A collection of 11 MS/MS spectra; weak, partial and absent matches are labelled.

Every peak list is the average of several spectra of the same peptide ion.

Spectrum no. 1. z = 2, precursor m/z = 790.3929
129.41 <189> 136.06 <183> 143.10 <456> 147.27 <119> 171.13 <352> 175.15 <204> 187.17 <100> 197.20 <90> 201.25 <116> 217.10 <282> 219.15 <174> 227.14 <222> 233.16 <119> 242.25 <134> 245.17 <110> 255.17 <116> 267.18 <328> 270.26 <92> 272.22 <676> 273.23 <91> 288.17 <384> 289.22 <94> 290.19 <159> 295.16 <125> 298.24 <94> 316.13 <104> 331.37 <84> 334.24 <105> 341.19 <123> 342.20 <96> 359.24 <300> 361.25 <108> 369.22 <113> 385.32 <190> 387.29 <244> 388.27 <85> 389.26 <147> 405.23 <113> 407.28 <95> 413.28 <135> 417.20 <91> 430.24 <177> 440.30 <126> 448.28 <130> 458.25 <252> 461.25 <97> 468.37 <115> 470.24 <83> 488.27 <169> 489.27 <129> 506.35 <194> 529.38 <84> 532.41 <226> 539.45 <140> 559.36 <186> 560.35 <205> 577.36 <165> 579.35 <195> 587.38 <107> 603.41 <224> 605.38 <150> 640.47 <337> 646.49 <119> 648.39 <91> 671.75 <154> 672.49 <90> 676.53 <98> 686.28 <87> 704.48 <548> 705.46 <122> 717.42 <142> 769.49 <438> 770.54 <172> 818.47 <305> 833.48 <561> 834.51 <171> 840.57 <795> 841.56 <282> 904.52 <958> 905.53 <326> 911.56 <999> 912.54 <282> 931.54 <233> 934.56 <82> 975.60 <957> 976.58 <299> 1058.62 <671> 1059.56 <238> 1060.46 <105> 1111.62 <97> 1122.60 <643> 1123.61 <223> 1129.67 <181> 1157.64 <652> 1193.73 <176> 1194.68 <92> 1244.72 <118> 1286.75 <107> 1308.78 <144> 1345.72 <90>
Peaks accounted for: y(1) = 175.15 | y(3) = 385.32 | y(4) = 532.41 | y(5) = 603.41 | y(6) = 704.48 | y(7) = 833.48 | y(8) = 904.52 | y(9) = 975.60 | y(9) 2+ = 488.27 | y(10) = 1122.60 | y(11) = 1193.73 | y(12) = 1308.78 | b(2) = 171.13 | b(4) = 387.29 | b(5) = 458.25 | b(6) = 605.38 | b(7) = 676.53 | b(4)-H2O = 369.22 | b(5)-H2O = 440.30 | b(6)-H2O = 587.38 | a(2) = 143.10 | a(4) = 359.24 | a(5) = 430.24 | a(6) = 577.36 | y(2)-NH3 or b(3)-NH3 = 255.17 | y(2) or b(3) = 272.22 | b(4) M+1 = 388.27 | y(6) M+1 = 705.46 | y(7) M+1 = 834.51 | y(8) M+1 = 905.53 | y(9) M+1 = 976.58 | y(10) M+1 = 1123.61 | y(11) M+1 = 1194.68
Leading candidate: AVTDAFAAETAM(ox)IPR (almost certain)

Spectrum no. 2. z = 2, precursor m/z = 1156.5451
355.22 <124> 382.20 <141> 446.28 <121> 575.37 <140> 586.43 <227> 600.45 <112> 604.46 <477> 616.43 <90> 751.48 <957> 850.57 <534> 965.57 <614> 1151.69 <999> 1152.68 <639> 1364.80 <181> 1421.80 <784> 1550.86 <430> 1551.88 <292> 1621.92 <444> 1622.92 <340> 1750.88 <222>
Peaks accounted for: y(6) = 604.46 | y(7) = 751.48 | y(8) = 850.57 | y(9) = 965.57 | y(10) = 1151.69 | y(12) = 1364.80 | y(13) = 1421.80 | y(14) = 1550.86 | y(15) = 1621.92 | y(16) = 1750.88 | y(6)-H2O = 586.43 | y(10) M+1 = 1152.68 | y(14) M+1 = 1551.88 | y(15) M+1 = 1622.92
Leading candidate: AAYAGQEAEGNVWDVFEGASLK (highly likely)

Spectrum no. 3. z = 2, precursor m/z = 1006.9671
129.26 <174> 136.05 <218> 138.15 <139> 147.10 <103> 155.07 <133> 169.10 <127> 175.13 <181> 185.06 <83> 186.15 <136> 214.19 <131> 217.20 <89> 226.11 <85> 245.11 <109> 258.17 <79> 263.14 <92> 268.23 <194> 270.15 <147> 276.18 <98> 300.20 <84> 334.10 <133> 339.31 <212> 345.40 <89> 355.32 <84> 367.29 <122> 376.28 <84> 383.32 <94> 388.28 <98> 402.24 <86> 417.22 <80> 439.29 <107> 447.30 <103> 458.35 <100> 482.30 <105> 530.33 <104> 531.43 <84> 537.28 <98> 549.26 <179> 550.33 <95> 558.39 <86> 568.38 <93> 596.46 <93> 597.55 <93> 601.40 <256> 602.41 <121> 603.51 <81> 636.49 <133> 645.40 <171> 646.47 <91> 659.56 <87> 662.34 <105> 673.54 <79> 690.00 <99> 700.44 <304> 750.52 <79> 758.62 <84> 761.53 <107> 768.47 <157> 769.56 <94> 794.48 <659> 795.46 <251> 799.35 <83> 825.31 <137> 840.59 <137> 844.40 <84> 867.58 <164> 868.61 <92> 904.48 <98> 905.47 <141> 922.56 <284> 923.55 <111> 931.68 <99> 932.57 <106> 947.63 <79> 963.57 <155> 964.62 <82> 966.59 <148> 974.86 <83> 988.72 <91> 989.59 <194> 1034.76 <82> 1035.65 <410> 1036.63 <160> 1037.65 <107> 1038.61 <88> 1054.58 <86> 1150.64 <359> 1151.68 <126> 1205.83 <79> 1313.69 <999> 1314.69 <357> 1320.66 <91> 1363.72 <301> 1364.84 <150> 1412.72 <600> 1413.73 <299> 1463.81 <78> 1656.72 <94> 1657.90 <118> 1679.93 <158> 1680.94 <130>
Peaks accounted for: y(1) = 175.13 | y(2) = 276.18 | y(3) = 439.29 | y(4) = 568.38 | y(6) = 794.48 | y(7) = 922.56 | y(8) = 1035.65 | y(9) = 1150.64 | y(10) = 1313.69 | y(11) = 1412.72 | y(14) = 1679.93 | y(14) 2+ = 840.59 | b(3) = 334.10 | b(6) = 601.40 | b(7) = 700.44 | y(2)-H2O = 258.17 | y(7)-H2O = 904.48 | y(7)-NH3 = 905.47 | Y immonium = 136.05 | b(6) M+1 = 602.41 | y(6) M+1 = 795.46 | y(7) M+1 = 923.55 | y(8) M+1 = 1036.63 | y(9) M+1 = 1151.68 | y(10) M+1 = 1314.69 | y(11) M+1 = 1413.73 | y(14) M+1 = 1680.94
Leading candidate: AM(ox)DPGLVYDIQPEEYTR (almost certain)

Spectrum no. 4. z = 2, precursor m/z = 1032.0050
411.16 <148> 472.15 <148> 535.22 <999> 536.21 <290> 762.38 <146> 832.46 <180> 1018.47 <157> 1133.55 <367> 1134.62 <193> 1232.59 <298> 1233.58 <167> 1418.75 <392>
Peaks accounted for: y(5) = 535.22 | y(8) = 832.46 | y(10) = 1018.47 | y(11) = 1133.55 | y(12) = 1232.59 | y(14) = 1418.75 | b(4)-H2O = 411.16 | y(5) M+1 = 536.21 | y(11) M+1 = 1134.62 | y(12) M+1 = 1233.58
Leading candidate: EVLSSEGEVDDAALISVDSK (highly likely)

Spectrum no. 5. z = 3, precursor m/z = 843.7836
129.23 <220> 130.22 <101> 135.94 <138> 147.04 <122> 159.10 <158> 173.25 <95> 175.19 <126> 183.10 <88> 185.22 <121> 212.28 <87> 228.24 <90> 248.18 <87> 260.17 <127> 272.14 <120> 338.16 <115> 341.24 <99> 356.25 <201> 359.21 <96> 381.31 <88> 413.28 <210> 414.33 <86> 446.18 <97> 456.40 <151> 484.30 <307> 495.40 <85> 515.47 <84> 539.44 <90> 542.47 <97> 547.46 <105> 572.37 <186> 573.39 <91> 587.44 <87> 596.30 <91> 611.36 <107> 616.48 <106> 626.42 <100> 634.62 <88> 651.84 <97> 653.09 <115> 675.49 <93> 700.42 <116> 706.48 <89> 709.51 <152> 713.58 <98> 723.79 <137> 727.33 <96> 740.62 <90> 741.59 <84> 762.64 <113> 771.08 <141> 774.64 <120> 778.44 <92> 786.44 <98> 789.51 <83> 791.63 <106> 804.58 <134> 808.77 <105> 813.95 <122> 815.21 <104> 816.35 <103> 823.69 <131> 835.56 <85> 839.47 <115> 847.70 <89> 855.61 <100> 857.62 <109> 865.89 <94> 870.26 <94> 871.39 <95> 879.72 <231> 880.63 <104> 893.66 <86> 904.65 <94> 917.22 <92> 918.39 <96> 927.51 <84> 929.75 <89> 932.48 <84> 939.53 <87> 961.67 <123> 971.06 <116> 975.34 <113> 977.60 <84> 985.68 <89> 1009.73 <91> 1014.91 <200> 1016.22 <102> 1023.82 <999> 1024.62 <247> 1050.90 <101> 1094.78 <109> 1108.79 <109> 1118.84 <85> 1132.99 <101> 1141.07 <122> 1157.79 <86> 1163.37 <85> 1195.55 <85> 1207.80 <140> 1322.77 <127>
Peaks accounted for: y(1) = 175.19 | y(5) = 515.47 | y(6) = 572.37 | y(7) = 709.51 | y(17) 2+ = 870.26 | y(19) 2+ = 975.34 | y(20) 2+ = 1023.82 | b(3) = 356.25 | b(4) = 413.28 | b(5) = 484.30 | b(9) = 904.65 | b(10) = 961.67 | y(8)-H2O or y(16)-H2O 2+ = 804.58 | y(12) or b(12) = 1207.80 | y(13) or b(13) = 1322.77 | y(6) M+1 = 573.39
Leading candidate: AFHGAPPLLGFVDNTIGLHGATAPR (almost certain)

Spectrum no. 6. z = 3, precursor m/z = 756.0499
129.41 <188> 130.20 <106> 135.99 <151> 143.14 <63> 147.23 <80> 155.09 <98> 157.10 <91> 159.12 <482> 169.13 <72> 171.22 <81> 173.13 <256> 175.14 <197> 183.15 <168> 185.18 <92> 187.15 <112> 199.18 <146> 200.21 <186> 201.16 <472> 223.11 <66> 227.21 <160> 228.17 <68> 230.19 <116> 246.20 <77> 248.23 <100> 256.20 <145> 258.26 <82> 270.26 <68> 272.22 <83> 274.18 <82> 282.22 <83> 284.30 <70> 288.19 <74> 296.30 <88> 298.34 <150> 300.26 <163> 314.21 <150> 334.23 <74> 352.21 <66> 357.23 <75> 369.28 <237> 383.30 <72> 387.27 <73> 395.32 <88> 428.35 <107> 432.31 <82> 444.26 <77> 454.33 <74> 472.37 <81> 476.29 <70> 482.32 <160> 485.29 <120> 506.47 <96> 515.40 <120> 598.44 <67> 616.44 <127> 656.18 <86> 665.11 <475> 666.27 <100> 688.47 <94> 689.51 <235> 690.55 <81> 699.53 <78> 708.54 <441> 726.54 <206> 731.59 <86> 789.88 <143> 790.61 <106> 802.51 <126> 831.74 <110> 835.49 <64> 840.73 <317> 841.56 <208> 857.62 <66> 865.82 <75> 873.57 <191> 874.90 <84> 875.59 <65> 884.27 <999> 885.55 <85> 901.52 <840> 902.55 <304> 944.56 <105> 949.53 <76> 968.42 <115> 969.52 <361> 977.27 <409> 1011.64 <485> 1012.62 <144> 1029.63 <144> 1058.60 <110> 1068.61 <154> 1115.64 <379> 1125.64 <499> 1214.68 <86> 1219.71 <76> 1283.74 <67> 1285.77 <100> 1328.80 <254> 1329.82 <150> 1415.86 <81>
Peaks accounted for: y(1) = 175.14 | y(6) = 689.51 | y(8) = 901.52 | y(9) = 1029.63 | y(9) 2+ = 515.40 | y(11) 2+ = 616.44 | y(12) = 1328.80 | y(12) 2+ = 665.11 | y(13) = 1415.86 | y(13) 2+ = 708.54 | y(15) 2+ = 840.73 | y(16) 2+ = 884.27 | y(17) 2+ = 977.27 | b(2) = 201.16 | b(3) = 314.21 | b(6) = 688.47 | y(2)-NH3 = 272.22 | y(9)-H2O = 1011.64 | y(11)-NH3 = 1214.68 | y(13)-H2O 2+ = 699.53 | b(2)-H2O = 183.15 | b(3)-H2O = 296.30 | b(4)-H2O = 482.32 | b(11)-H2O = 1219.71 | a(2) = 173.13 | a(4) = 472.37 | W immonium = 159.12 | y(6) M+1 = 690.55 | y(8) M+1 = 902.55 | y(12) M+1 = 1329.82
Leading candidate: EALWSTYSPTTKPDTSVLNR (almost certain)

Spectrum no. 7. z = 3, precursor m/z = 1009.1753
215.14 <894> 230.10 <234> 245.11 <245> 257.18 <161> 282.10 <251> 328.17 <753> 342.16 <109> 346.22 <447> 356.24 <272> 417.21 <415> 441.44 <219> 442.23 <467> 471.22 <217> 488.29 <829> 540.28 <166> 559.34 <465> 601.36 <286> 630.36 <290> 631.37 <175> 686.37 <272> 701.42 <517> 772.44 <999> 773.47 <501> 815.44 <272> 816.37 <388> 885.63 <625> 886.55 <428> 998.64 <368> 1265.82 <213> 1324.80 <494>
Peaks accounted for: y(3) = 346.22 | y(4) = 417.21 | y(5) = 488.29 | y(5) 2+ = 245.11 | y(6) = 559.34 | y(7) = 630.36 | y(8) = 701.42 | y(9) = 772.44 | y(10) = 885.63 | y(11) = 998.64 | y(14) = 1324.80 | y(2)-H2O = 257.18 | y(3)-H2O = 328.17 | y(5)-NH3 = 471.22
Leading candidate: ATLNPFELLGADDNDDPTQLIAAAAAAAQK (highly likely)

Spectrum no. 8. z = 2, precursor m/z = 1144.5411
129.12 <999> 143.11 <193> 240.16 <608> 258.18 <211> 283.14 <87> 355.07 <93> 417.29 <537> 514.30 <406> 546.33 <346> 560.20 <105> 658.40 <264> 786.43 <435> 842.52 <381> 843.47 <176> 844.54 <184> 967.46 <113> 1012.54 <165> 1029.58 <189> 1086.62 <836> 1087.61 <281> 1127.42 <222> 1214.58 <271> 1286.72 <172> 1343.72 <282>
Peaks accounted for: y(3) = 417.29 | y(6) = 658.40 | y(7) = 786.43 | y(9) = 1029.58 | y(10) = 1086.62 | y(11) = 1214.58 | b(2) = 143.11 | b(5) = 514.30 | y(9)-NH3 = 1012.54 | b(8)-NH3 = 842.52 | b(8)-NH3 M+1 = 843.47 | y(10) M+1 = 1087.61
Leading candidate: AAEKNEESSGAQGNEQLGALER (highly likely)

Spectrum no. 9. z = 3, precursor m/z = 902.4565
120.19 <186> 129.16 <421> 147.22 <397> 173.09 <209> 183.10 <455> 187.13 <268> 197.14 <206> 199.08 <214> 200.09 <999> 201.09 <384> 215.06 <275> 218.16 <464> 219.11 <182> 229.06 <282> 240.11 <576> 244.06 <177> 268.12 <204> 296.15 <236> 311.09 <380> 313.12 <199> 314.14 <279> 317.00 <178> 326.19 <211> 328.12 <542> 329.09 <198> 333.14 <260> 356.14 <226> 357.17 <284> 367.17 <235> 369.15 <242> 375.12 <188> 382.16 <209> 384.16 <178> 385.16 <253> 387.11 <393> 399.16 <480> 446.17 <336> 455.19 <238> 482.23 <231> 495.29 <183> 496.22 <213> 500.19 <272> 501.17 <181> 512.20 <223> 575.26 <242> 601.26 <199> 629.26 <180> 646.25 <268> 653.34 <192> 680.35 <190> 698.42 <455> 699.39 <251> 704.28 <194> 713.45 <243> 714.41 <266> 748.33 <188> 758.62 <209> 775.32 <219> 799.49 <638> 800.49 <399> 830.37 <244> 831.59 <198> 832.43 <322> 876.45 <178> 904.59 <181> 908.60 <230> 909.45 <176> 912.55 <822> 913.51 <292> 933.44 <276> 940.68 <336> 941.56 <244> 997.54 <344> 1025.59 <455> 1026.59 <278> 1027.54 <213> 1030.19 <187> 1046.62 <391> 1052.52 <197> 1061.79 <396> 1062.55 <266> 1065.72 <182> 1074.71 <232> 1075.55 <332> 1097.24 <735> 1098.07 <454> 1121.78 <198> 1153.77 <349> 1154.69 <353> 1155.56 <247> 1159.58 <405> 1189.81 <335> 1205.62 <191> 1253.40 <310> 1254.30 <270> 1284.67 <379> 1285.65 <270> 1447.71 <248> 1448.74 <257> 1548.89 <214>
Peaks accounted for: y(1) = 147.22 | y(2) = 218.16 | y(3) = 333.14 | y(4) = 446.17 | y(5) = 575.26 | y(6) = 704.28 | y(7) = 832.43 | y(9) = 1046.62 | y(13) = 1448.74 | y(14) 2+ = 775.32 | y(18) 2+ = 997.54 | y(19) 2+ = 1061.79 | y(22) 2+ = 1189.81 | y(23) 2+ = 1253.40 | b(2) = 200.09 | b(3) = 328.12 | b(4) = 399.16 | b(5) = 512.20 | b(12) 2+ = 629.26 | y(1)-H2O = 129.16 | b(2)-NH3 = 183.10 | b(3)-NH3 = 311.09 | b(4)-NH3 = 382.16 | b(5)-NH3 = 495.29 | b(21)-H2O 2+ = 1121.78
Leading candidate: AQQALAELAM(ox)LTGTN(deam)ETLKEELDAK (highly likely)

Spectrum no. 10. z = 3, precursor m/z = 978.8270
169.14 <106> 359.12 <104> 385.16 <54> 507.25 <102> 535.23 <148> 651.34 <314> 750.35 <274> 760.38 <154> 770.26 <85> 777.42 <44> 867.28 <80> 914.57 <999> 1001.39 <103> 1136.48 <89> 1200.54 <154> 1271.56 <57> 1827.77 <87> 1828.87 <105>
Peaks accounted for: y(6) = 760.38 | y(9) = 1001.39 | y(12) = 1200.54 | y(13) = 1271.56 | y(19) = 1827.77 | y(19) 2+ = 914.57 | b(6)-H2O = 507.25 | b(9)-NH3 = 777.42 | y(19) M+1 = 1828.87
Leading candidate: EAGVPAGVLN(deam)VVPGFGPTAGAAVAAHM(ox)DVDK (about even)

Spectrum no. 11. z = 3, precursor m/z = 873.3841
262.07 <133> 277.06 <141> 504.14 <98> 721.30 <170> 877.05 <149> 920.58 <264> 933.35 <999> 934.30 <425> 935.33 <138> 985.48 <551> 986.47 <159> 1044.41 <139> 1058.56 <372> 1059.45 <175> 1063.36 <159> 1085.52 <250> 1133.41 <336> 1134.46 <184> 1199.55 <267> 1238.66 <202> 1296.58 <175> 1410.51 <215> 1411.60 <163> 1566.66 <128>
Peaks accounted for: y(2) = 262.07 | y(6) = 721.30 | y(8) = 933.35 | y(10) = 1133.41 | y(11) = 1296.58 | y(12) = 1410.51 | y(13) 3+ = 504.14 | y(14) = 1566.66 | y(16) 2+ = 877.05 | y(17) 2+ = 920.58 | y(19) 2+ = 1058.56 | y(23) 2+ = 1238.66 | y(9)-H2O = 1044.41 | y(8) M+1 = 934.30 | y(10) M+1 = 1134.46 | y(12) M+1 = 1411.60
Leading candidate: AASDSAFESSVGVNYAEPDDSEKDK (highly likely)

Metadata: The sample is from Zea mays. Fragment ions were generated by HCD. The fragment scans are low resolution (about ±0.5 m/z).